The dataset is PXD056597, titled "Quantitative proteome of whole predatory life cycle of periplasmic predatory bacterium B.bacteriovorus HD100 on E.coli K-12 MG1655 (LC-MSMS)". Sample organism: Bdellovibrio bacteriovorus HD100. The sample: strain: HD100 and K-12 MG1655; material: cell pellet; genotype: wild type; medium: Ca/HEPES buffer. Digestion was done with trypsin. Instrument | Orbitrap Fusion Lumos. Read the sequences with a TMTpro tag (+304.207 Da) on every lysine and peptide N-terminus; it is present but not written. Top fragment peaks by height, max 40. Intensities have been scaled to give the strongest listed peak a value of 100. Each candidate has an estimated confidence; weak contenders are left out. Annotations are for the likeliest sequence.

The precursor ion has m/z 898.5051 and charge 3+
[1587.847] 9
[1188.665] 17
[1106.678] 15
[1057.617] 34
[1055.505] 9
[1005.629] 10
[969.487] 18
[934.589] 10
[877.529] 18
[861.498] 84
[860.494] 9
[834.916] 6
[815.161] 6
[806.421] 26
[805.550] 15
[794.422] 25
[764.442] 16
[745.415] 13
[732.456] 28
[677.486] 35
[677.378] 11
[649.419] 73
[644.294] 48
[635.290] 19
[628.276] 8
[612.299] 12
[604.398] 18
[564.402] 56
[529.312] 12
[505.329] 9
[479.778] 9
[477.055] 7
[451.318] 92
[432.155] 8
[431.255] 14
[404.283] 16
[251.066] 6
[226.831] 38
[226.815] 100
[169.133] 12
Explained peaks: y1 +K at 451.32, y2 +I at 564.40, y3 +L at 677.49, y4 +Q at 805.55, y5 +E at 934.59, y6 +A at 1005.63, y7 +T at 1106.68, b1 +V at 404.28, b2 +T at 505.33, b3 +V at 604.40, b4 +Q at 732.46, b5 +E at 861.50, b7 +PV at 1057.62, b8 +M at 1188.67, b12 at 1587.85, int(MGEN) at 432.16, int(PVMGEN) at 628.28
Best hit: VTVQEPVMGENVTAEQLIK
Probability: 99%
Other candidates: n/a
Explained intensity: 48% | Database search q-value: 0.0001 | From protein: Thiosulfate sulfurtransferase (sseA, Q6MKQ0) | Location: 22-40 | Organism: Bdellovibrio bacteriovorus | Precursor neutral mass: 2692.493 Da | Stretches of unproven order: P6-V7, G9-V12